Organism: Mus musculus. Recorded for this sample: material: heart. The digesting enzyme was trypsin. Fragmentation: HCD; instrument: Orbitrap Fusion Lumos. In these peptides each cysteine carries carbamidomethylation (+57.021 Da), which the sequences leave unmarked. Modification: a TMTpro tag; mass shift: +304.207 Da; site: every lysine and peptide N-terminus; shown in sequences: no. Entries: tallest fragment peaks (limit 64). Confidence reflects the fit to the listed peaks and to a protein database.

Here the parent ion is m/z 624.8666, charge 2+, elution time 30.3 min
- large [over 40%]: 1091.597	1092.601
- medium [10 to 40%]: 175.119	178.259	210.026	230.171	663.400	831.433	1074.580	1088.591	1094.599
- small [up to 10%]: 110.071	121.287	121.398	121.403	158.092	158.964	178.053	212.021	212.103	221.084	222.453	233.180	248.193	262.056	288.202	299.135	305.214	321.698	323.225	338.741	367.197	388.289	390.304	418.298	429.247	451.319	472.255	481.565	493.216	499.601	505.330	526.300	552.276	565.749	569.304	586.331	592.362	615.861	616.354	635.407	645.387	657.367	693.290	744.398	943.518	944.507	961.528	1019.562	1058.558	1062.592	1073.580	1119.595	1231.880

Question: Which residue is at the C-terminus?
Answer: Arginine, R.

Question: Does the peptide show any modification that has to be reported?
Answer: No reportable modification.

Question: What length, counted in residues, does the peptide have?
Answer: A total of 9 residues.

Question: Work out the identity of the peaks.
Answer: 175.119 = y1 +R | 288.202 = y2 +L | 586.331 = y5 +PNS | 657.367 = y6 +A | 744.398 = y7 +S | 831.433 = y8 +S | 418.298 = b1 +I | 505.330 = b2 +S | 592.362 = b3 +S | 663.400 = b4 +A | 961.528 = b7 +PNS | 158.092 = y1-17 | 472.255 = y4-17 | 569.304 = y5-17 | 645.387 = b4-18 | 943.518 = b7-18 | 944.507 = b7-17 | 390.304 = a1 | 635.407 = a4 | 615.861 = prec-18^2 | 616.354 = prec-17^2 | 299.135 = internal PNS | 305.214 = whole tag

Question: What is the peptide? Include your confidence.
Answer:
  ISSAPNSLR - confident

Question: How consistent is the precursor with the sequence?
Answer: The theoretical m/z is 624.8652, which gives an error of +2.2 ppm.

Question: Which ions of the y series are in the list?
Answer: y1, y2, y5, y6, y7 and y8.